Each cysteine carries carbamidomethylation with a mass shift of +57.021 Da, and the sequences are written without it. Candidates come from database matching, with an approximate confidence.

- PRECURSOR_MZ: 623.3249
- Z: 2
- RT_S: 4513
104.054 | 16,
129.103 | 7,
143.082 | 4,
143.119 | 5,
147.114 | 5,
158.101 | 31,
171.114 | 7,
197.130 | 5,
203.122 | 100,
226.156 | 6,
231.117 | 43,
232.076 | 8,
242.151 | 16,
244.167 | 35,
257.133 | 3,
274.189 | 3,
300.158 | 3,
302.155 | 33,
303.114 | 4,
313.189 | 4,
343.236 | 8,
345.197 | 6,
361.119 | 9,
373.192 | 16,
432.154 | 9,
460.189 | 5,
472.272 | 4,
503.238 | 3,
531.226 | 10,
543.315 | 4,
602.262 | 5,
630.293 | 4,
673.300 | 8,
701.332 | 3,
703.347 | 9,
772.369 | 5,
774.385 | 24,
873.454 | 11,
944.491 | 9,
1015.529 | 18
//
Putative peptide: MVAAVACAQ(+0.98)VPK
ID confidence: 99%
Runners-up: none
Theoretical neutral mass: 1244.6257 Da
Matched intensity: 84%
Backbone bonds with an ion: 9 of 11
Neutral mass: 1244.635 Da
Peaks accounted for: 203.122 (a2) | 231.117 (b2) | 244.167 (y2) | 302.155 (b3) | 774.385 (y7) | 1015.529 (y10) | 104.054 (imm(M)) | 242.151 (internal VAA) | 373.192 (b4) | 873.454 (y8) | 703.347 (y6) | 432.154 (internal ACAQ(+0.98)) | 944.491 (y9) | 361.119 (internal CAQ(+0.98)) | 343.236 (y3) | 232.076 (internal AC) | 129.103 (y1-H2O) | 171.114 (internal VA) | 226.156 (y2-H2O) | 345.197 (a4) | 147.114 (y1) | 197.130 (internal VP) | 143.119 (internal VA-CO) | 460.189 (internal CAQ(+0.98)V) | 543.315 (y5) | 303.114 (internal ACA) | 143.082 (internal AA) | 313.189 (internal AAVA) | 300.158 (internal AQ(+0.98)V)

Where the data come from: organism=Homo sapiens. Conditions of this sample: method: Q Exactive, LC-MS/MS. The proteins underwent trypsin digestion. Peptides were fragmented with HCD.